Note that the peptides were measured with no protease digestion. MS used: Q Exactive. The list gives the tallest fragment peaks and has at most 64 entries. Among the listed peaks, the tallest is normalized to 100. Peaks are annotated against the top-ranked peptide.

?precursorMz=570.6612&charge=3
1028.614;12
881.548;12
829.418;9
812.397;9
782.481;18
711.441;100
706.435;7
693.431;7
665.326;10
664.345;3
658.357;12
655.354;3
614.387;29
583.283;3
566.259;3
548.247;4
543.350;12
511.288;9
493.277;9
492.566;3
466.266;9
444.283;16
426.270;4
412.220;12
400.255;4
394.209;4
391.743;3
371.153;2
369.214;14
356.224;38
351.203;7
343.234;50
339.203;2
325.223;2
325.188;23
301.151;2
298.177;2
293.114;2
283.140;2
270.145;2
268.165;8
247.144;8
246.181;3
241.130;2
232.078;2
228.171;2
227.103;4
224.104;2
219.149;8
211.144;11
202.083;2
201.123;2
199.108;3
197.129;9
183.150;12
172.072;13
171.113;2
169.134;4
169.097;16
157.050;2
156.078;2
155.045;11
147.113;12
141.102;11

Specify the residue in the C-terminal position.
K = lysine.

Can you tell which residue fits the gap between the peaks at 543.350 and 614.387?
The peaks are 71.037 apart, matching alanine (A) with residue mass 71.037.

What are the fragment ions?
y1 +K (147.11) | y2 +V (246.18) | y3 +P (343.23) | y4 +T (444.28) | y5 +V (543.35) | y6 +A (614.39) | y7 +P (711.44) | y7++ (356.22) | y8 +A (782.48) | y8++ (391.74) | y9 +V (881.55) | y10 +F (1028.61) | b2 +GN (172.07) | b6 (583.28) | b8 +VF (829.42) | y2-H2O (228.17) | y3-H2O (325.22) | y4-H2O (426.27) | y7-H2O (693.43) | b2-NH3 (155.05) | b6-NH3 (566.26) | b7-H2O (664.35) | b7-NH3 (665.33) | b8-NH3 (812.40) | a3 (241.13) | int AP-CO (141.10) | int AP (169.10) | int PV-CO (169.13) | int VA (171.11) | int PL-CO (183.15) | int PV (197.13) | int TP (199.11) | int VT (201.12) | int NS (202.08) | int PL (211.14) | int VF-CO (219.15) | int VF (247.14) | int VAP (268.17) | int NSV-H2O (283.14) | int VTP (298.18) | int NSV (301.15) | int NPL (325.19) | int VAPA (339.20) | int PAVT (369.21) | int PLNS (412.22) | int PAVTP (466.27) | int PLNSV (511.29) | int PLNSVF (658.36)

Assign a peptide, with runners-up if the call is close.
- GNPLNSVFVAPAVTPVK 90%

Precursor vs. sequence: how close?
The theoretical value, m/z 570.6577, yields a relative error of +6.2 ppm.